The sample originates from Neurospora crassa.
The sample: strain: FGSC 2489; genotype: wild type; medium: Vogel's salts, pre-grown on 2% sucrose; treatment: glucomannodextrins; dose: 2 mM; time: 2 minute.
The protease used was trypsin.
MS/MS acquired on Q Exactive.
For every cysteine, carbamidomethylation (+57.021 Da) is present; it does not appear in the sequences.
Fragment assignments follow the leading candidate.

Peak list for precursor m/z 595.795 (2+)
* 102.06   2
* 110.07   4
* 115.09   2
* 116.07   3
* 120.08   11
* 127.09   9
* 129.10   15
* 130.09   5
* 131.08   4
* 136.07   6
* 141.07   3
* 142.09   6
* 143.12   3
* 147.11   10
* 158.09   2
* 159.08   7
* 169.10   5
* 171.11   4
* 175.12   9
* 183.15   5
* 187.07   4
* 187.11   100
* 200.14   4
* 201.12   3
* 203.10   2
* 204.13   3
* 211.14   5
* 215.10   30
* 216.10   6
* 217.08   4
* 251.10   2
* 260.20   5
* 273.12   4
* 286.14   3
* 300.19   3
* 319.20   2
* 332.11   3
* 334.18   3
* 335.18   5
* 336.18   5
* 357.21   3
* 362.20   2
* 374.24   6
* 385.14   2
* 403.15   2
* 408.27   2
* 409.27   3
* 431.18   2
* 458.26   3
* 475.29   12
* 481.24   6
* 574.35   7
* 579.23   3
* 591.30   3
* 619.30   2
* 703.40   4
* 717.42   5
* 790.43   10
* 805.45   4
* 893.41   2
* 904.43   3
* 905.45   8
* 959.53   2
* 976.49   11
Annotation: 147.11 -> y1 +K; 260.20 -> y2 +L; 374.24 -> y3 +N; 475.29 -> y4 +T; 574.35 -> y5 +V; 703.40 -> y6 +E; 790.43 -> y7 +S; 905.45 -> y8 +D; 976.49 -> y9 +A; 215.10 -> b2 +DV; 286.14 -> b3 +A; 129.10 -> y1-H2O; 130.09 -> y1-NH3; 357.21 -> y3-NH3; 458.26 -> y4-NH3; 187.11 -> a2; 143.12 -> internal VA-CO; 159.08 -> internal AD-CO; 171.11 -> internal VA; 187.07 -> internal AD; 201.12 -> internal VT; 216.10 -> internal TN; 217.08 -> internal SE; 332.11 -> internal DSE; 403.15 -> internal ADSE; 431.18 -> internal DSEV; 102.06 -> immonium E
Interpretation: DVADSEVTNLK
Probability: 90%
Could also be: none found
Theoretical neutral mass: 1189.5826 Da; Intensity explained: 65%; Bonds covered: 9 of 10; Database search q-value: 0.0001; Protein's organism: Neurospora crassa; Measured neutral mass: 1189.575 Da; Residues whose order the peaks leave open: D1-V2